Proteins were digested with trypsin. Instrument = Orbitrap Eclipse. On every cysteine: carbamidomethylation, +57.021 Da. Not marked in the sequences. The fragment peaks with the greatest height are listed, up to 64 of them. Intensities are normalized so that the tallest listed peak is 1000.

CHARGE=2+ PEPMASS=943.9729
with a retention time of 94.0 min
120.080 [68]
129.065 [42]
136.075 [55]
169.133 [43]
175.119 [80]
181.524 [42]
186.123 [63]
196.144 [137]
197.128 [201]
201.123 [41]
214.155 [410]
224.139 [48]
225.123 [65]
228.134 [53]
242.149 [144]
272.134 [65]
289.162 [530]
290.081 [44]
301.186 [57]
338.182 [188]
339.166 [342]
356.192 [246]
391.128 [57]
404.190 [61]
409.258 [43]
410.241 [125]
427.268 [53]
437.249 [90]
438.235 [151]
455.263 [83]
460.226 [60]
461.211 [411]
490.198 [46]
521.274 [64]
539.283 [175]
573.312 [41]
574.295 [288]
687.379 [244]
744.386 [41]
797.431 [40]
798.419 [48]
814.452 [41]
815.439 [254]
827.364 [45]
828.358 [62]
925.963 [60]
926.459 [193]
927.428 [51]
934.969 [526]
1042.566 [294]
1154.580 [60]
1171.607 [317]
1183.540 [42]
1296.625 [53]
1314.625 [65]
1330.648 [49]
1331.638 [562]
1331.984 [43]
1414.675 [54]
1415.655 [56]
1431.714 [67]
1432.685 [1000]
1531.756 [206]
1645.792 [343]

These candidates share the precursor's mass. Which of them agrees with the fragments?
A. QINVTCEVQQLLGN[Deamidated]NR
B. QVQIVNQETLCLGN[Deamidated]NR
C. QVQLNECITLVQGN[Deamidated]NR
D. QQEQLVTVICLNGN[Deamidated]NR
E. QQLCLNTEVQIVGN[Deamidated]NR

Candidate A: QINVTCEVQQLLGN[Deamidated]NR. Matched b and y ions stand at 16 for A, 8 for B, 7 for C, 4 for D and 4 for E.

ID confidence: 0.99
Peaks accounted for: 1432.685 (y12); 1331.638 (y11); 289.162 (y2); 934.969 (precursor-H2O^2); 461.211 (y4); 214.155 (a2); 1645.792 (y14); 339.166 (b3-NH3); 1171.607 (y10); 1042.566 (y9); 574.295 (y5); 815.439 (y7); 356.192 (b3); 687.379 (y6); 1531.756 (y13); 338.182 (b3-H2O); 539.283 (b5-NH3); 438.235 (b4-NH3); 242.149 (b2); 437.249 (b4-H2O); 455.263 (b4); 175.119 (y1); 272.134 (y2-NH3); 225.123 (b2-NH3); 828.358 (b7-NH3); 404.190 (y3); 1154.580 (y10-NH3); 391.128 (TCE internal); 1415.655 (y12-NH3); 1414.675 (y12-H2O); 228.134 (IN internal); 427.268 (a4); 1296.625 (b11-NH3); 927.428 (b8-NH3); 798.419 (y7-NH3); 224.139 (b2-H2O); 490.198 (VTCE internal); 827.364 (b7-H2O); 290.081 (CE internal); 1183.540 (b10-NH3); 201.123 (VT internal)